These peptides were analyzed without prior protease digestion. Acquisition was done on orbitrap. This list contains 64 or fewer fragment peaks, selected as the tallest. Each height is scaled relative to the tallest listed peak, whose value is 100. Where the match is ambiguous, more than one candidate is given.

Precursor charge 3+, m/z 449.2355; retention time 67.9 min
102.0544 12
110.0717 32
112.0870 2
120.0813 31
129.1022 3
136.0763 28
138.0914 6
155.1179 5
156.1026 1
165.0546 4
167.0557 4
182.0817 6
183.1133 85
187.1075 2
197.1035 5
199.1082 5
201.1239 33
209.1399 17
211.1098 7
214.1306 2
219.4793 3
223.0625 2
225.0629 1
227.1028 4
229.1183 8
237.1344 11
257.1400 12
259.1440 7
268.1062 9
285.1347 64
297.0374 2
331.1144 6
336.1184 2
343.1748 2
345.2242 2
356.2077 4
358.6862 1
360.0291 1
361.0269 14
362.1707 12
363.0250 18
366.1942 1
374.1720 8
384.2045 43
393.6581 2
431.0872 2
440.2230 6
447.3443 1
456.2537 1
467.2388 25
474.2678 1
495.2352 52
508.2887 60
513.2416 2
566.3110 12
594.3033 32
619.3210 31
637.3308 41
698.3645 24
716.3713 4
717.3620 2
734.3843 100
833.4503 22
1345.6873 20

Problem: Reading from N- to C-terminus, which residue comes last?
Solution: That is tyrosine (Y).

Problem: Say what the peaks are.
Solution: {"102.0544": "a1", "110.0717": "imm H", "112.0870": "imm R-NH3", "120.0813": "imm F", "136.0763": "imm Y", "182.0817": "y1", "199.1082": "int PE-CO", "201.1239": "a2", "209.1399": "int HV-CO", "211.1098": "b2-H2O", "214.1306": "int GR", "227.1028": "int PE", "229.1183": "b2", "237.1344": "int HV", "257.1400": "int FH-CO", "285.1347": "int FH", "343.1748": "int EGR", "358.6862": "y6-H2O^2", "384.2045": "int VFH", "440.2230": "int PEGR", "456.2537": "int EGRI", "495.2352": "b4-H2O", "508.2887": "y4", "513.2416": "b4", "594.3033": "b5-H2O", "619.3210": "y5-H2O", "637.3308": "y5", "716.3713": "y6-H2O", "717.3620": "y6-NH3", "734.3843": "y6", "833.4503": "y7", "1345.6873": "precursor"}

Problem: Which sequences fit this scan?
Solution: EVFHVPEGRIY
Reliability: 0.99
Also possible: n/a

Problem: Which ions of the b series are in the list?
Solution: b2 and b4.

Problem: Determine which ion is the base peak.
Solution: The signal at m/z 734.3843 is annotated y6: the last 6 residues (PEGRIY), charge 1+.

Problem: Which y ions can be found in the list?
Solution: y1, y4, y5, y6 and y7.

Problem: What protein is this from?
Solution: tRNA (32-2'-O)-methyltransferase regulator THADA (THADA, Q6YHU6), residues 764 to 774.